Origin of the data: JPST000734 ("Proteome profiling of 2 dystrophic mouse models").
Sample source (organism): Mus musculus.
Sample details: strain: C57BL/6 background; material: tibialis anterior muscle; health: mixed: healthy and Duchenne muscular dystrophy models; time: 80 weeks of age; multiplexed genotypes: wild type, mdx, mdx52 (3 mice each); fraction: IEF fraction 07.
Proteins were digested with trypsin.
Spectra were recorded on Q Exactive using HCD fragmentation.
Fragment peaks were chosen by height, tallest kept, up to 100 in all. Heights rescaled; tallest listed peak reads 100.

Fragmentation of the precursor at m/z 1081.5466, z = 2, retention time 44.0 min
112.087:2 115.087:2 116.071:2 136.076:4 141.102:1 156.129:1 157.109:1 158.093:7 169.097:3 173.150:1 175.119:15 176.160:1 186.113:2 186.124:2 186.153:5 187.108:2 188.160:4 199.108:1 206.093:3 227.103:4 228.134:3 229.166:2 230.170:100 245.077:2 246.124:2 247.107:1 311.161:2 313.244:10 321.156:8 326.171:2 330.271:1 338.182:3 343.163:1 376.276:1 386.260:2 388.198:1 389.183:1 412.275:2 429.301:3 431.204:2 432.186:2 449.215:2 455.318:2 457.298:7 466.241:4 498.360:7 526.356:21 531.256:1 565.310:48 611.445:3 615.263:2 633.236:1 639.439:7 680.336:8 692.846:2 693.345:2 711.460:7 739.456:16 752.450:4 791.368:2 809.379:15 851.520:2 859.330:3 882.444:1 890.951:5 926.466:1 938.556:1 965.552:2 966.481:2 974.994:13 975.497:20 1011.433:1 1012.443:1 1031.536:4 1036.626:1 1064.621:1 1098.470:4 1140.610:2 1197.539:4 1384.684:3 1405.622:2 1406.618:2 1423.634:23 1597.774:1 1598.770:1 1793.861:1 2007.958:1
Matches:
- (tmt)-LPAK(succ)PEVSSDEDVQYR - strong, 90%
PTMs: a TMT 6/10/11-plex tag on the N-terminus and succinylation on K4
Elemental formula: C91[13C]4H149N22[15N]O34
Calculated mass: 2161.0742 Da
Share of listed intensity explained: 61%
Bond coverage: 10 of 15
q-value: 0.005
Protein: Trifunctional enzyme subunit alpha, mitochondrial (Hadha, Q8BMS1)
Organism: Mus musculus
Precursor neutral mass: 2161.079 Da
Residues the ladder does not order: L1-K4, P5-E6, S9-D10
Fragment annotation: [(112.087, "R-NH3 immonium"), (136.076, "Y immonium"), (157.109, "y(1)-H2O"), (158.093, "y(1)-NH3"), (175.119, "y(1)"), (230.170, "tag ion"), (321.156, "y(2)-NH3"), (326.171, "internal-PEV"), (338.182, "y(2)"), (343.163, "internal-DVQ"), (449.215, "y(3)-NH3"), (466.241, "y(3)"), (565.310, "y(4)"), (615.263, "internal-PEVSSD"), (680.336, "y(5)"), (711.460, "a(4)"), (739.456, "b(4)"), (791.368, "y(6)-H2O"), (809.379, "y(6)"), (965.552, "b(6)"), (1011.433, "y(8)"), (1012.443, "y(8) isotope"), (1036.626, "a(7)"), (1064.621, "b(7)"), (1098.470, "y(9)"), (1197.539, "y(10)"), (1405.622, "y(12)-H2O"), (1406.618, "y(12)-NH3"), (1423.634, "y(12)"), (1597.774, "b(12)"), (1598.770, "b(12) isotope")]